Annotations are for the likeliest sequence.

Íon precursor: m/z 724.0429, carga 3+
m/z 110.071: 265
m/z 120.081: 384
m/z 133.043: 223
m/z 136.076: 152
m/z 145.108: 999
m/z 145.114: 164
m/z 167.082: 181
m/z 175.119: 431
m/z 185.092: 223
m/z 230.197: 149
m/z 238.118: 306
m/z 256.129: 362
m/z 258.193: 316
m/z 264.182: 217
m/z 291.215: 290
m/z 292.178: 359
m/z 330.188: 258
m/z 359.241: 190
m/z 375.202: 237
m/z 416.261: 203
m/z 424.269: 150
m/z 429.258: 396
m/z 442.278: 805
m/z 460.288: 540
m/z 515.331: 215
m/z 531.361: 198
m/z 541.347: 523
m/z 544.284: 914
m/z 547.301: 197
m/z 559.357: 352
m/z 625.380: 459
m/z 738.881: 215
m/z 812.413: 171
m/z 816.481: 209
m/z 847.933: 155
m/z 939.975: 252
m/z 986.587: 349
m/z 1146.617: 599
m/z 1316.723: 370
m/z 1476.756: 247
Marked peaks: y1 (175.119); y5 (544.284); y6 (816.481); y8 (986.587); y9 (1146.617); y11 (1316.723); y12 (1476.756); y12(2+) (738.881); y13(2+) (812.413); y14(2+) (847.933); y16(2+) (939.975); b1 (292.178); b4 (547.301); a1 (264.182); internal PSA-H2O (238.118); internal PSA (256.129); Imm-F (120.081); Imm-C(cam) (133.043); intact tag (145.108)
Sequence: [iTRAQ4plex]-FPSAFC[Carbamidomethyl]GIC[Carbamidomethyl]GLK[iTRAQ4plex]PTGNR
Confidence in the match: 0.99
Molecular formula: C90[13C]6H152N26[15N]2O25S2
Intensity explained: 53%
Bonds covered: 10 of 16
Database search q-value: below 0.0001
Protein: Fatty-acid amide hydrolase 1 (Faah, O08914)
Protein positions: 244-260
Organism: Mus musculus
Observed mass: 2169.107 Da
Residues the ladder does not order: P2-S3, G7-I8, G10-L11, P13-N16

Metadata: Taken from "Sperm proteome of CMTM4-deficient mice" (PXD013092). This sample is of Mus musculus origin. Experimental condition: material: sperm; itraq mix: Cmtm4 knockout and wild type. The protein sample was treated with trypsin for digestion. Mass spectrometer: Q Exactive.